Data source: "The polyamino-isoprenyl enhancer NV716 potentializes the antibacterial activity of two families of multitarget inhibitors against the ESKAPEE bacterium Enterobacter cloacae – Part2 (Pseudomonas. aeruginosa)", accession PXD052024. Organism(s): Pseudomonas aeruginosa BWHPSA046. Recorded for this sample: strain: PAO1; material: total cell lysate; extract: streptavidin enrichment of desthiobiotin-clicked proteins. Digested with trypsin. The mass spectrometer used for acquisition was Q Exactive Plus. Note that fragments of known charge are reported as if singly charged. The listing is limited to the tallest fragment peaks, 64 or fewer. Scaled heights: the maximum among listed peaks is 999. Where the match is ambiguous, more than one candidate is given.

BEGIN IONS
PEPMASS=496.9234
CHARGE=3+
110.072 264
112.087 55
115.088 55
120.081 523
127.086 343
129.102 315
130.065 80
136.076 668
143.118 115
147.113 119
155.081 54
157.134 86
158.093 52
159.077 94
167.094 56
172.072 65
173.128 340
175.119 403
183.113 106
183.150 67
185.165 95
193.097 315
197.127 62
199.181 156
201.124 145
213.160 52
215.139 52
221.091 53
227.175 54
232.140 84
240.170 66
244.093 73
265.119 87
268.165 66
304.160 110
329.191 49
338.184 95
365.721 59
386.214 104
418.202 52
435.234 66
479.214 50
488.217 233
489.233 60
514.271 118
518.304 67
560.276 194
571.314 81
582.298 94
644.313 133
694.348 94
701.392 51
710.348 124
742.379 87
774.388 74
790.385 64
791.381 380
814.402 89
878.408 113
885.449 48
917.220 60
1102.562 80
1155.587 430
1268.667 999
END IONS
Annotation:
  175.119 y1
  304.160 y2
  489.233 y4
  885.449 y7
  1155.587 y9
  1268.667 y10
  221.091 b2
  158.093 y1-17
  193.097 a2
  112.087 imm R-17
  136.076 imm Y
Ranked matches: {"GYLNRPE[+57.0215]LNAER": "very low", "[+57.0215]-GYLNRPELNAER": "very low"}
The site of the modification is ambiguous.
Neutral mass: 1487.748 Da